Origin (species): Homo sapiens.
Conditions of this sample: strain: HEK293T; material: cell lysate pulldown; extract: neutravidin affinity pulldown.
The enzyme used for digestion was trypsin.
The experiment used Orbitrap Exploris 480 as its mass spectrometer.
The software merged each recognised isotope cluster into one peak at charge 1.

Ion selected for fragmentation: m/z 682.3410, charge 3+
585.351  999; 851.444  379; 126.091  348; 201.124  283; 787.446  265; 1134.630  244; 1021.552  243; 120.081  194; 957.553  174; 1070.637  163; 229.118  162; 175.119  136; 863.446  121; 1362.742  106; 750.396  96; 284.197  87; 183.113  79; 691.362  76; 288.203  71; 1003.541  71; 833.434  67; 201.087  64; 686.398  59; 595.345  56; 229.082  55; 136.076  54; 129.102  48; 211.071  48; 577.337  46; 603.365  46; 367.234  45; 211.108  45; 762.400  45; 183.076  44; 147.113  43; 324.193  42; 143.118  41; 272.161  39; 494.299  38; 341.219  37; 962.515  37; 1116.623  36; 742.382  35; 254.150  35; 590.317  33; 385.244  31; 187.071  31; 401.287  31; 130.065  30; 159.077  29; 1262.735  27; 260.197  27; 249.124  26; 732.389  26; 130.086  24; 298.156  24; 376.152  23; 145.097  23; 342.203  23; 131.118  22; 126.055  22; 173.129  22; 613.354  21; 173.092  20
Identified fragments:
| m/z | ion |
|---|---|
| 147.11 | y1 +K |
| 260.20 | y2 +I |
| 590.32 | y5 +SNE |
| 691.36 | y6 +T |
| 762.40 | y7 +A |
| 863.45 | y8 +T |
| 962.52 | y9 +V |
| 229.08 | b2 +(ac)-GE |
| 376.15 | b3 +F |
| 129.10 | y1-H2O |
| 130.09 | y1-NH3 |
| 211.07 | b2-H2O |
| 201.09 | a2 |
| 120.08 | imm(F) |
| 136.08 | imm(Y) |
Sequences that fit:
1) (ac)-GEFTGTYITAVTATSNEIK - 40%
2) anything else - 60%
Observed mass: 2044.001 Da